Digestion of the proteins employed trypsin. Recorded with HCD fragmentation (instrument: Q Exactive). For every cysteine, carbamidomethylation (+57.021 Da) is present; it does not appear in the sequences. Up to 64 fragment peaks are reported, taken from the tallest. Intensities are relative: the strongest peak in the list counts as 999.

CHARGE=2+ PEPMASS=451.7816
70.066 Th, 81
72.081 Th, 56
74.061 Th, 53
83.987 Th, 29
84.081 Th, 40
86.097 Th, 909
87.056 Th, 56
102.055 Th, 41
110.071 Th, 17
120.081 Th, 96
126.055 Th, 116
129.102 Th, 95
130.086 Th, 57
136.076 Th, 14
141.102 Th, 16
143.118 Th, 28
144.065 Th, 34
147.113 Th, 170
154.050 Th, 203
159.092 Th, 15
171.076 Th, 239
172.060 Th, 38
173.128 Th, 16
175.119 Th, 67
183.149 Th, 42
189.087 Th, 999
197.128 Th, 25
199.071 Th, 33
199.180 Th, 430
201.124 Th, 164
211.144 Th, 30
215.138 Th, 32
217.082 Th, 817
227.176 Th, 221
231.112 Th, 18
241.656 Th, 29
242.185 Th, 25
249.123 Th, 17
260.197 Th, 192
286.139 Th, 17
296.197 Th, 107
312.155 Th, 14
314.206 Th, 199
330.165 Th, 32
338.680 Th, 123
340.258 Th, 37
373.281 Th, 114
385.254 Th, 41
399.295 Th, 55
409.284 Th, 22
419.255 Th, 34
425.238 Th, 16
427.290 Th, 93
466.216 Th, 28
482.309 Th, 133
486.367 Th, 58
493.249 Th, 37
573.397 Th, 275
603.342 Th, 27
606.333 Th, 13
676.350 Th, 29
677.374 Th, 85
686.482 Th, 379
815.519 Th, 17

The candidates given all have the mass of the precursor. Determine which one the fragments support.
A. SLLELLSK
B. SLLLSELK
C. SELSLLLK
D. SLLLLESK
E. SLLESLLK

Pick C, SELSLLLK. Tally of matched b and y ions: 4 for A, 6 for B, 9 for C, 5 for D and 6 for E.

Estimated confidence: very high
Assigned peaks: 189.09 = a2 | 86.10 = Imm-L/I | 217.08 = b2 | 199.18 = internal LL-CO | 686.48 = y6 | 573.40 = y5 | 227.18 = internal LL | 314.21 = internal LSL | 260.20 = y2 | 147.11 = y1 | 201.12 = internal LS | 373.28 = y3 | 296.20 = internal LSL-H2O | 129.10 = y1-H2O | 427.29 = internal LSLL | 486.37 = y4 | 130.09 = y1-NH3 | 102.06 = Imm-E | 84.08 = Imm-K-NH3 | 340.26 = internal LLL | 199.07 = b2-H2O | 330.17 = b3 | 242.19 = y2-H2O | 815.52 = y7 | 173.13 = internal LS-CO | 312.16 = b3-H2O